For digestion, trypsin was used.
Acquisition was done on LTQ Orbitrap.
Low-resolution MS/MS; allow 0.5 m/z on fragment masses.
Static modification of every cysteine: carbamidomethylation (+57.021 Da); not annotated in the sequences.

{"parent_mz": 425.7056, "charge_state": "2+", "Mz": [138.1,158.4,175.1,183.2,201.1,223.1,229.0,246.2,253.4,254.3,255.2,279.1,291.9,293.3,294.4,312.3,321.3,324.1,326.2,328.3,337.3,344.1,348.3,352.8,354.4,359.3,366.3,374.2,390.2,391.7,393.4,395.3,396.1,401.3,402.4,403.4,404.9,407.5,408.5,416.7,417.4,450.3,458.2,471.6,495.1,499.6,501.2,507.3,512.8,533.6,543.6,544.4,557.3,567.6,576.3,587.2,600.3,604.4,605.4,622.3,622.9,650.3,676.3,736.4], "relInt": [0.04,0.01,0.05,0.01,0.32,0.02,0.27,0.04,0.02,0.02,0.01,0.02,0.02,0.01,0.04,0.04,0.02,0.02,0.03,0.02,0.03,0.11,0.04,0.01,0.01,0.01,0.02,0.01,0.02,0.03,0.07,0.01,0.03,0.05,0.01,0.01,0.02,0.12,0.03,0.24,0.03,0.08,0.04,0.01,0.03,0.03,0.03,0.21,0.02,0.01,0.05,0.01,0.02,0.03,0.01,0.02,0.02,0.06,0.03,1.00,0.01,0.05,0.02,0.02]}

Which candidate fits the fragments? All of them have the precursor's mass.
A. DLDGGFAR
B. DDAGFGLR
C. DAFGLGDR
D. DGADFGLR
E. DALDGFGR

A fits best.

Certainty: 99%
Marked peaks:
175.1: y1+
201.1: a2+
229.0: b2+
246.2: y2+
326.2: b3-H2O+
344.1: b3+
393.4: y3+
401.3: b4+
402.4: b4+ M+1
416.7: p-H2O++
450.3: y4+
458.2: b5+
507.3: y5+
587.2: b6-H2O+
604.4: y6-H2O+
622.3: y6+